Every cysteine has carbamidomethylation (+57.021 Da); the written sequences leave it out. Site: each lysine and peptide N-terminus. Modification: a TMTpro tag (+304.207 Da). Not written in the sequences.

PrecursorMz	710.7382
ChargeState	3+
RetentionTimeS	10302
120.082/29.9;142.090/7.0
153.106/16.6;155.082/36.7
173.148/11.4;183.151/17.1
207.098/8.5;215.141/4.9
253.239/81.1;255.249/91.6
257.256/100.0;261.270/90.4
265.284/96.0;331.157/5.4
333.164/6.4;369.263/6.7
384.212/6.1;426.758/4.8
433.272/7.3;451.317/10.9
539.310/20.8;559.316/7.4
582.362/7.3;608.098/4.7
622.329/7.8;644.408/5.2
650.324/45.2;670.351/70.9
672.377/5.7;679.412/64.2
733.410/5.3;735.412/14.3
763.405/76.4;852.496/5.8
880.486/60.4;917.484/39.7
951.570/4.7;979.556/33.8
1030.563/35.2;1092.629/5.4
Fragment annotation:
mz,ion
451.317,y1 +K
582.362,y2 +M
679.412,y3 +P
539.310,b2 +SF
670.351,b3 +M
880.486,b5 +PI
979.556,b6 +V
1092.629,b7 +L
852.496,a5
120.082,F immonium
First choice: SFMPIVLEMVPMK
Confidence in the match: near certain
Alternatives: none found
PTMs: only the fixed ones
Molecular formula: C86[13C]14H166N16[15N]4O23S3
Theoretical neutral mass: 2129.1948 Da
Precursor error: -0.9 ppm
Matched intensity: 27%
Measured neutral mass: 2129.193 Da
Peptide ends: one end was not made by the enzyme

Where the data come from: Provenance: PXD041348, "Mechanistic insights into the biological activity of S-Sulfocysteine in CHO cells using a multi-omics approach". This one is from Cricetulus griseus. Experimental condition: run type: fraction series; strain: CHO-K1 GS; material: cells; extract: tryptic peptides, high pH reversed-phase fraction; fraction: fraction 4. The protease used was trypsin. The spectra were recorded on timsTOF Pro.